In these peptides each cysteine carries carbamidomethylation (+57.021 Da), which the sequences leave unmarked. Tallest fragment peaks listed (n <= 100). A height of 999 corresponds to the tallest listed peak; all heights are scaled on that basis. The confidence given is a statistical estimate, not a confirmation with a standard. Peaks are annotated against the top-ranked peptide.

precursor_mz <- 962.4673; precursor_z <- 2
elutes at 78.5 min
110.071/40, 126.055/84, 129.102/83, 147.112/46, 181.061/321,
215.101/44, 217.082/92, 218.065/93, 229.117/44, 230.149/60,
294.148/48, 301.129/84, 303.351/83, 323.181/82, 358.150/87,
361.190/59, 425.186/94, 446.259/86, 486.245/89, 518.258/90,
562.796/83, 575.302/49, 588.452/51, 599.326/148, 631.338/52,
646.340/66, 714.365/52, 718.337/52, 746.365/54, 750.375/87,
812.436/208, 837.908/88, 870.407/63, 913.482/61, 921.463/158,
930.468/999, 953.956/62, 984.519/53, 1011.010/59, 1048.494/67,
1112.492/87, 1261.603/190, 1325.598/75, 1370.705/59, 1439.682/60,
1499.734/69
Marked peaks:
ion	m/z
immonium H	110.07
y1-H2O	129.10
y1	147.11
y2-CH4SO	230.15
y2	294.15
b3	323.18
internal-GHY	358.15
y3-CH4SO	361.19
y3	425.19
b4	486.25
b11-H2O++	562.80
b5	599.33
y6-CH4SO	718.34
b14++	750.38
b7	812.44
b8	913.48
parent-CH4SO++	930.47
parent-NH3++	953.96
b9	984.52
y10-CH4SO	1048.49
y10	1112.49
y12-CH4SO	1261.60
y12	1325.60
b13	1370.71
b14	1499.73
Interpretation: KGHYLNVTAGTVEEMM(ox)K (0.90); else KGHYLNVTAGTVEEM(ox)MK (0.05)
Modified residues: oxidation on M16 | Monoisotopic mass: 1922.9230 Da | Precursor error: -1.5 ppm | Backbone bonds with an ion: 10 of 16 | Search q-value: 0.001 | Neutral mass: 1922.920 Da | Order not fixed by the main ion series: K1-H3, N6-V7, G10-E13

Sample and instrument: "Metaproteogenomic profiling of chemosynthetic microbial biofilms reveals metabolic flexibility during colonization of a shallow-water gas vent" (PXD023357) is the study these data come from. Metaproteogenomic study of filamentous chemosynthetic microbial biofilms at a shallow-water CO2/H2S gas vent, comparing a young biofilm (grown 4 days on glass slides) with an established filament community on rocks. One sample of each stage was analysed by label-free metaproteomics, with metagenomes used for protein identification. Recorded for this sample: organism: microbial mat metagenome (Epsilon- and Gammaproteobacteria); material: filamentous microbial biofilm; setting: shallow-water marine gas vent, about 3 m depth; extract: total protein, Laemmli buffer and urea, in-gel trypsin digest; method: label-free nanoLC-MS/MS, C18, Q Exactive HF, data-dependent acquisition. The peptides result from digestion with trypsin.